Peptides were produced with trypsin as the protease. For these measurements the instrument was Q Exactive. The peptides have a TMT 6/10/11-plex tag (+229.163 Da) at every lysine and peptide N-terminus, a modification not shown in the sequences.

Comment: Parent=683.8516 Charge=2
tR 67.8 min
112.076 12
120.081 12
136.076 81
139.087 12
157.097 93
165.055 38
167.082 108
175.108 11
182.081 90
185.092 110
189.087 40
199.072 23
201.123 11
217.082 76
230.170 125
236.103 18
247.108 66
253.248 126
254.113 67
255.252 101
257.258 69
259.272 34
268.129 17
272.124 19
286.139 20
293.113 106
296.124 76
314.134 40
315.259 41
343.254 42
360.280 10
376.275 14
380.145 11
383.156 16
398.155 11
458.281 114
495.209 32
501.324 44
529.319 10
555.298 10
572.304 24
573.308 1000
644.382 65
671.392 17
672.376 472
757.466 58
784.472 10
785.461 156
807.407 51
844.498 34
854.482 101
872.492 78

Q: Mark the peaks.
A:
- y1, 182.081
- y3, 398.155
- y4, 495.209
- b1, 343.254
- b2, 458.281
- b3, 573.308
- b4, 672.376
- b5, 785.461
- b6, 872.492
- y2-H2O, 293.113
- y3-H2O, 380.145
- b3-H2O, 555.298
- b6-H2O, 854.482
- a1, 315.259
- a4, 644.382
- a5, 757.466
- a6, 844.498
- SP-CO internal, 157.097
- SP-H2O internal, 167.082
- SP internal, 185.092
- SE-CO internal, 189.087
- SE-H2O internal, 199.072
- IS internal, 201.123
- SE internal, 217.082
- SPS-H2O internal, 254.113
- SPS internal, 272.124
- PSE-H2O internal, 296.124
- PSE internal, 314.134
- Y immonium, 136.076
- intact tag, 230.170

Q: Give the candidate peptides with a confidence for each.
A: {"IDDVISPSEY": "very strong, 99%"}

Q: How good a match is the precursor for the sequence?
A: Against the calculated m/z of 683.8506, the error is +1.4 ppm.

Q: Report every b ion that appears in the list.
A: b1, b2, b3, b4, b5 and b6.